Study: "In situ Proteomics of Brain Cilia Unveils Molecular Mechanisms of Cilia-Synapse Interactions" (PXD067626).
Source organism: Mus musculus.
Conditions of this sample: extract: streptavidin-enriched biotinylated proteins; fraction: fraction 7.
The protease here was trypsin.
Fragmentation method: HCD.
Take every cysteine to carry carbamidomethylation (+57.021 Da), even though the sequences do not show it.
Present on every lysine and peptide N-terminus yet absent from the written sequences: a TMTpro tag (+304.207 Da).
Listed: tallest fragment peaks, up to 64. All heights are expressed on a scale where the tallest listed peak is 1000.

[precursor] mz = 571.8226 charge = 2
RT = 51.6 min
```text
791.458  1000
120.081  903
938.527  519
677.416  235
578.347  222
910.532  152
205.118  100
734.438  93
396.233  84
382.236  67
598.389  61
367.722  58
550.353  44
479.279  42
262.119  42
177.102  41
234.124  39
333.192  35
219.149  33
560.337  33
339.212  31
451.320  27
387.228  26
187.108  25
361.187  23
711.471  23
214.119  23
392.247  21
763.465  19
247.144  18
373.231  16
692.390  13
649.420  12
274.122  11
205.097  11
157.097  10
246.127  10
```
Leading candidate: SSVVGGFVS
Probability correct: 99%
Theoretical neutral mass: 1141.6304 Da | Intensity explained: 88% | Backbone bonds with an ion: 7 of 8 | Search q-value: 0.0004 | Measured neutral mass: 1141.631 Da | Peptide ends: one end was not made by the enzyme
Interpreted peaks:
immonium F 120.081
int VG 157.097
int GF-28 177.102
y2-18 187.108
int GF 205.097
y2 205.118
int VGG 214.119
int FV-28 219.149
int FV 247.144
int GGF 262.119
int VGGF 361.187
b1 392.247
b2 479.279
a3 550.353
b3-18 560.337
b3 578.347
a4 649.420
b4 677.416
b5 734.438
a6 763.465
b6 791.458
a7 910.532
b7 938.527